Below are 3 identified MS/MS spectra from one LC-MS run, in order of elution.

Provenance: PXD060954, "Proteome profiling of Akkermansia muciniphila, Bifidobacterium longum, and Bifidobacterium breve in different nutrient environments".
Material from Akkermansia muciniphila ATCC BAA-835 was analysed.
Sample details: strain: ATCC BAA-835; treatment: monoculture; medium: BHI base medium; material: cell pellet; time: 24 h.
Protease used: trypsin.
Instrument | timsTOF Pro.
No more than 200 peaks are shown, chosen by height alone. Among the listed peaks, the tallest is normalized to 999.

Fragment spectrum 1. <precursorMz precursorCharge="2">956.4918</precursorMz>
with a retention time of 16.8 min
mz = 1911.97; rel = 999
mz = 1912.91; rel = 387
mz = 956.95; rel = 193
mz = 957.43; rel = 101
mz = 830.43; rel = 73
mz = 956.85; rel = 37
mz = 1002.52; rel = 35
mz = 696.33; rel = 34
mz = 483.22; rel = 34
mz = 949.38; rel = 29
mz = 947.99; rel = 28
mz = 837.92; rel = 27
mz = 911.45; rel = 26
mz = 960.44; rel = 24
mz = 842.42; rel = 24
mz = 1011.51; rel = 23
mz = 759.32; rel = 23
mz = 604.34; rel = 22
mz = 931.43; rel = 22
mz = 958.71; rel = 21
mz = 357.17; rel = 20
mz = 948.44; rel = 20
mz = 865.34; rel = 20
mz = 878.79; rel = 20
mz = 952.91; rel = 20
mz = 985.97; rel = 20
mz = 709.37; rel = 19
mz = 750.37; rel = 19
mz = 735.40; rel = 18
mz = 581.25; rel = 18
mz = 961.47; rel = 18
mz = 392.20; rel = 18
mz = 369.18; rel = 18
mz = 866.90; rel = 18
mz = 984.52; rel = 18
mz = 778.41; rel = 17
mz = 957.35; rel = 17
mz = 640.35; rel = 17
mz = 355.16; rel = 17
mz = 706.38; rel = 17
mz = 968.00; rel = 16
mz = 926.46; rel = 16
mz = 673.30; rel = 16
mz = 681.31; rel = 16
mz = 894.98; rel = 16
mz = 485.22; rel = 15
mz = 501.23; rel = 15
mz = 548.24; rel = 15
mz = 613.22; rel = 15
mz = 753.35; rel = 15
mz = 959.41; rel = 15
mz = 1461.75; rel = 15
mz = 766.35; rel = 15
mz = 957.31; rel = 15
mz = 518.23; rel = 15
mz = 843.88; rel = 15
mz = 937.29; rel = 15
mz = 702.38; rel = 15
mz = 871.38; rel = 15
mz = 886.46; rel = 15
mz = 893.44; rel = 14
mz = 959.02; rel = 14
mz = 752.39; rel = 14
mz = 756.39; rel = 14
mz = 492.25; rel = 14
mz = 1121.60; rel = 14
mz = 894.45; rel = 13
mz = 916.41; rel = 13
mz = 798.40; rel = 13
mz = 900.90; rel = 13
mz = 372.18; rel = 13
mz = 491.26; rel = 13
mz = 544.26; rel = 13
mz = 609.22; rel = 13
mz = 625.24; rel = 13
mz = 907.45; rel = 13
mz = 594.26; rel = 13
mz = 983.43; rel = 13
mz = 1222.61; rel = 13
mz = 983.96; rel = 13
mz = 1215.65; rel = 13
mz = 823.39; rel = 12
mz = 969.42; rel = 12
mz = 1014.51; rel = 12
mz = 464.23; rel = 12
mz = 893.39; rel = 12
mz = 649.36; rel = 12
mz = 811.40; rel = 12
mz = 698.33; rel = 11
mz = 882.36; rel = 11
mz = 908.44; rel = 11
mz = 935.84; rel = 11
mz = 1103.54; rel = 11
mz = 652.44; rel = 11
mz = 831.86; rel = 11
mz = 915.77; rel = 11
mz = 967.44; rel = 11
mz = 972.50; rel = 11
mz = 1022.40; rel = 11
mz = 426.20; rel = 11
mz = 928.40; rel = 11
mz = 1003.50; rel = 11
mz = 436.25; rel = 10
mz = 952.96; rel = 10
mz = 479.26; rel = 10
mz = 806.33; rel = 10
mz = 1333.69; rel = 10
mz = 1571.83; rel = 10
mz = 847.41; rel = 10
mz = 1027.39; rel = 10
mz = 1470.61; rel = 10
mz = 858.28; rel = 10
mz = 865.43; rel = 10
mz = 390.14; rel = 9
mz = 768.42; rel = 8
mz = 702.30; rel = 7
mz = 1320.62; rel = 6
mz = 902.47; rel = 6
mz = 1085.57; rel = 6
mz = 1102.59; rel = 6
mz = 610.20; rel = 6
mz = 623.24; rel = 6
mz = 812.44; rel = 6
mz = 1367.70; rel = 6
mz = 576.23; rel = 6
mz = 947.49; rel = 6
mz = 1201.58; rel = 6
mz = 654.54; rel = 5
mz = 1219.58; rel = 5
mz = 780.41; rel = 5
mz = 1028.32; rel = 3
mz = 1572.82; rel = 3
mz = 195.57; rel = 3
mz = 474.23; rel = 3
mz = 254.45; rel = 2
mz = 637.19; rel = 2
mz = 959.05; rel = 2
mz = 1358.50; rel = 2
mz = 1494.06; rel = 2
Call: QDISGPVNVTAPELTTNR
Estimated confidence: 0.90
Fragment matches:
mz,ion
1911.97,parent
830.43,y7
1002.52,y9
483.22,b5-H2O
947.99,parent-NH3++
1011.51,b10
604.34,y5
581.25,b6-NH3
984.52,y9-H2O
778.41,y15++
706.38,y13++
501.23,b5
893.44,b9-NH3
894.45,b9-NH3 M+1
491.26,y4
1215.65,y11
811.40,b8
426.20,b4-H2O
812.44,y7-H2O
947.49,parent-H2O++
474.23,y4-NH3

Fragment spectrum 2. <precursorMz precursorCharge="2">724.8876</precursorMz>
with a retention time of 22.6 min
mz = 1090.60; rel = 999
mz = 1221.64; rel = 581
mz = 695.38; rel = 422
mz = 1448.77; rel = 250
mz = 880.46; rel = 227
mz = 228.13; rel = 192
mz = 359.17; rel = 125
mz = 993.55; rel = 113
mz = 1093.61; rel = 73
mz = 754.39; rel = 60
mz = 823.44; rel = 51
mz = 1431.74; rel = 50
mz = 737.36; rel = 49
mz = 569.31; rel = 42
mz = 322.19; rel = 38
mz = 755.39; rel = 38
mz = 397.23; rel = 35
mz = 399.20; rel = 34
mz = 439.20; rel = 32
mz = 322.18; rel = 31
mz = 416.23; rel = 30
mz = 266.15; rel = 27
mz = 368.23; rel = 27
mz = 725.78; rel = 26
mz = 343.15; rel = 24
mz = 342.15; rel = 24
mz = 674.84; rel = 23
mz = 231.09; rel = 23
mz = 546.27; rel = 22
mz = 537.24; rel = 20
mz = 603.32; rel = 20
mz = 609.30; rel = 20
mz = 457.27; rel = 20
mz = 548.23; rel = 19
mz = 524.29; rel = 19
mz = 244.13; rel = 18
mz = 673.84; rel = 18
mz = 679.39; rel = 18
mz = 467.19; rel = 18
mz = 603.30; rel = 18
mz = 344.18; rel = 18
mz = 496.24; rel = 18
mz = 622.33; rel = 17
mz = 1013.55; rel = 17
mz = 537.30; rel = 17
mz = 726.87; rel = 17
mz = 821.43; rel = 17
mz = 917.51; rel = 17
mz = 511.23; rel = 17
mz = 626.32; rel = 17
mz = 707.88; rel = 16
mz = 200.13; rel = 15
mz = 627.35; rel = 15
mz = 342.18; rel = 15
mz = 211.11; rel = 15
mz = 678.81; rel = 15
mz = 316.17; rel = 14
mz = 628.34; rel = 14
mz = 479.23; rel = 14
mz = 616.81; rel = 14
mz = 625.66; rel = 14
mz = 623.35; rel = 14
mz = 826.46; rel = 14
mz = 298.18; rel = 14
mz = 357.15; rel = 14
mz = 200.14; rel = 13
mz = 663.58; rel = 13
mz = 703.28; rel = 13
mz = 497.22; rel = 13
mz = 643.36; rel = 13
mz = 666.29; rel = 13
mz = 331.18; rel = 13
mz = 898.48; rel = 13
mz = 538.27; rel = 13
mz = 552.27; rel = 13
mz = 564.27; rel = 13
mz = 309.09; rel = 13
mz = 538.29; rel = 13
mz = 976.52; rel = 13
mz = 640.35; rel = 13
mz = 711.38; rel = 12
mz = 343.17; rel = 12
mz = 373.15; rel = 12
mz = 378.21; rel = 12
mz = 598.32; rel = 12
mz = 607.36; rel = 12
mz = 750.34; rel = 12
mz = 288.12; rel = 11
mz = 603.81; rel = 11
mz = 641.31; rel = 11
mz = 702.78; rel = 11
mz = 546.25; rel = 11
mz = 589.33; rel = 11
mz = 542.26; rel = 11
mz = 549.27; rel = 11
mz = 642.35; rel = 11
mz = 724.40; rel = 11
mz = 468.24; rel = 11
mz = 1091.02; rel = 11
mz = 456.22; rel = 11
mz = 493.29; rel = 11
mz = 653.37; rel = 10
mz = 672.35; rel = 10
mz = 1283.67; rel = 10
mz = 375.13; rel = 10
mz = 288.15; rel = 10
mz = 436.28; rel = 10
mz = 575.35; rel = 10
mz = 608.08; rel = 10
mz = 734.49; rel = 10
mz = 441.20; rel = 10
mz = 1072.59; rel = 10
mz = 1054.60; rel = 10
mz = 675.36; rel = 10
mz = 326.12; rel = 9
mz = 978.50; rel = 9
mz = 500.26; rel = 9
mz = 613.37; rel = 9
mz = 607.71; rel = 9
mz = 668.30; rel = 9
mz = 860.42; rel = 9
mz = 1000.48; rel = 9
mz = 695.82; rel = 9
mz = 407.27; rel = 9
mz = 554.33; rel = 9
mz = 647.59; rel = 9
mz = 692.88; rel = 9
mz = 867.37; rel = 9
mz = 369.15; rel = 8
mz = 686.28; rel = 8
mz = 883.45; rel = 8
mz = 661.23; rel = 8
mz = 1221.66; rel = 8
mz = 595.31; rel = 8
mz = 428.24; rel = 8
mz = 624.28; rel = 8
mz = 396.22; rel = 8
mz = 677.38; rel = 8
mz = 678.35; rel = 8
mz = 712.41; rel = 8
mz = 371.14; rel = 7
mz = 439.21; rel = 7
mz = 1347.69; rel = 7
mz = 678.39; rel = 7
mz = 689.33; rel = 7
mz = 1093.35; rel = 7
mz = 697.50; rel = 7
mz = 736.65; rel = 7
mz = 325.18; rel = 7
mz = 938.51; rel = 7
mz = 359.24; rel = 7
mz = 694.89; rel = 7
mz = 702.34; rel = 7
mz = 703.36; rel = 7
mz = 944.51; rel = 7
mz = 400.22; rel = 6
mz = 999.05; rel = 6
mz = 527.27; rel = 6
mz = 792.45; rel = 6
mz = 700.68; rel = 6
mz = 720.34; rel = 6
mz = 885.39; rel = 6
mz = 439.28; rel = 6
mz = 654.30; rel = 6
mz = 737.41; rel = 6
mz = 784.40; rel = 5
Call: LNMPLGQPYLFR
Estimated confidence: 0.99
Fragment matches:
mz,ion
1090.60,y9
1221.64,y10
695.38,y5
1448.77,parent
880.46,y7
228.13,b2
359.17,b3
993.55,y8
754.39,b7
823.44,y6
737.36,b7-NH3
569.31,b5
322.19,y2
755.39,b7 M+1
399.20,int. MPLG
439.20,b4-NH3
342.15,b3-NH3
609.30,b6-NH3
342.18,int. MPL
211.11,b2-NH3
331.18,a3
976.52,y8-NH3
456.22,b4
396.22,int. PLGQ
678.35,y5-NH3

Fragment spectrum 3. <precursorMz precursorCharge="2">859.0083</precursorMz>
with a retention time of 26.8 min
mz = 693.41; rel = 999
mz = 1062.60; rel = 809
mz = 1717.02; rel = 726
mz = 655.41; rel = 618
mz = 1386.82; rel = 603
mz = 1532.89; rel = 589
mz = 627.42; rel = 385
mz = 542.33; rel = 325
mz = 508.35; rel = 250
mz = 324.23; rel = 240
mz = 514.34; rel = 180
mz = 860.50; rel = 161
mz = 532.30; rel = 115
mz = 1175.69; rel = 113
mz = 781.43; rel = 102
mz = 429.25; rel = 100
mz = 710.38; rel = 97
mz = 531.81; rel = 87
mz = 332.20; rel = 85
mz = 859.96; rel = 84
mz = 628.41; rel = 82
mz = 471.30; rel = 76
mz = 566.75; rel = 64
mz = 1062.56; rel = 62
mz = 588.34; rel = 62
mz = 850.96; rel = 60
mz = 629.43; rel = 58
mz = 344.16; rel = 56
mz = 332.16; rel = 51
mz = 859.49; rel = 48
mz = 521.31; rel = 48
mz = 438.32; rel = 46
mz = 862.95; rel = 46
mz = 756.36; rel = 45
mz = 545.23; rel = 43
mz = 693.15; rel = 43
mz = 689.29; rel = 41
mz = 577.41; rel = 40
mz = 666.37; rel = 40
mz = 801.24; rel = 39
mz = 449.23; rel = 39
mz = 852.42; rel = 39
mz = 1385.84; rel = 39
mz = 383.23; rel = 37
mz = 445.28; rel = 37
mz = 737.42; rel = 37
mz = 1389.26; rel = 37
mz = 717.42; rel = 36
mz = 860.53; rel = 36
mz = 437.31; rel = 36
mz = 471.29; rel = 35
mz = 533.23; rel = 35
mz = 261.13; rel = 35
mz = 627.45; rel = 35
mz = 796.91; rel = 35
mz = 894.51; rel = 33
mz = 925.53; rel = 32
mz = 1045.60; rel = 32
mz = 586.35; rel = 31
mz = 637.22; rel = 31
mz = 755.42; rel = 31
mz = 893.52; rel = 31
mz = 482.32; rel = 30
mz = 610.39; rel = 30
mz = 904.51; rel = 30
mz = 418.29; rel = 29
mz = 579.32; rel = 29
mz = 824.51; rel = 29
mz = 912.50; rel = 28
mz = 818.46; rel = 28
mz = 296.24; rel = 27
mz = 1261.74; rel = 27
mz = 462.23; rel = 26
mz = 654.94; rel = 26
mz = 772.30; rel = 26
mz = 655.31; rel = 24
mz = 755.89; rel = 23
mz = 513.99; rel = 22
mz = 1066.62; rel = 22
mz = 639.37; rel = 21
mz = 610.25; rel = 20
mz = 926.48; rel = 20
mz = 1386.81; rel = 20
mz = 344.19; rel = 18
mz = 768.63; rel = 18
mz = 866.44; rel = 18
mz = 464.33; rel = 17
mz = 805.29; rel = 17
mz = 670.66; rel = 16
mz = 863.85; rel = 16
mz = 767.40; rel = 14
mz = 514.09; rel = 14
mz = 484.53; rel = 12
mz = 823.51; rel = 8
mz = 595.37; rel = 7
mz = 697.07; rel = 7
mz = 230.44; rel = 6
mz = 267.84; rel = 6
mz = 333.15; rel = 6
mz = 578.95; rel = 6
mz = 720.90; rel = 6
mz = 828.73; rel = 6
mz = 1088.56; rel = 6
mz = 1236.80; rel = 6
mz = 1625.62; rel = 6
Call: LAFPILPALANNPPLR
Estimated confidence: 0.99
Fragment matches:
mz,ion
693.41,y13++
1062.60,y10
1717.02,parent
655.41,b6
1532.89,y14
627.42,a6
542.33,b5
324.23,int. PIL
514.34,a5
532.30,y10++ M+1
1175.69,y11
781.43,y7
429.25,b4
710.38,y6
531.81,y10++
332.20,b3
588.34,y11++
1385.84,y13
894.51,y8
1045.60,y10-NH3
579.32,y5-NH3
823.51,b8